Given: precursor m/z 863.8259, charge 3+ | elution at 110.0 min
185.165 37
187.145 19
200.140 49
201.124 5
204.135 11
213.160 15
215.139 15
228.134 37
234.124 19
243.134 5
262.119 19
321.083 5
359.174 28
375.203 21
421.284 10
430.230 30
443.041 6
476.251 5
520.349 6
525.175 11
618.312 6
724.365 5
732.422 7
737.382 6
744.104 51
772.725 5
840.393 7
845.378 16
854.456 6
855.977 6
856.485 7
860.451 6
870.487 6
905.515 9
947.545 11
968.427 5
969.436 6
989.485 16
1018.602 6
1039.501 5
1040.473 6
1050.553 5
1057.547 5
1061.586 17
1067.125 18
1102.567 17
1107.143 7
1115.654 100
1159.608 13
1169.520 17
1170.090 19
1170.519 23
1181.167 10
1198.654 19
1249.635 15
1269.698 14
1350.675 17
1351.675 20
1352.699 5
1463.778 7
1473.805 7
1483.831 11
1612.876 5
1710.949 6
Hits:
#1 NLMPPLLVVQTLAHNSTATLSVIR selected as M+1 [probable]
Modifications: none | Intensity explained: 46% | Bonds covered: 11 of 23 | Protein: Vacuolar protein sorting-associated protein 11 homolog (VPS11, Q9H270) | Position in protein: 749-772 | Precursor neutral mass: 2588.456 Da (M+1 peak) | Residues the ladder does not order: N1-L2, V9-Q10, T11-L12, S16-R24
Interpreted peaks:
200.140,a(2)
228.134,b(2)
359.174,b(3)
421.284,internal PPLL
520.349,internal PPLLV
744.104,y(21)^3
855.977,y(16)^2
856.485,y(16)^2+i
905.515,y(17)^2
947.545,y(9)
1018.602,y(19)^2
1061.586,y(10)
1067.125,y(20)^2
1107.143,y(21)-17^2
1115.654,y(21)^2
1181.167,y(22)^2
1198.654,y(11)
1269.698,y(12)
1483.831,y(14)
1710.949,y(16)

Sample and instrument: The biological material was derived from Homo sapiens. Sample details: material: lung tissue; clinical group: lung adenocarcinoma tumor; method: nanoLC-MS/MS, Q Exactive Plus, data-dependent, label-free. Proteins were subjected to digestion with trypsin. For these spectra the fragmentation method was HCD.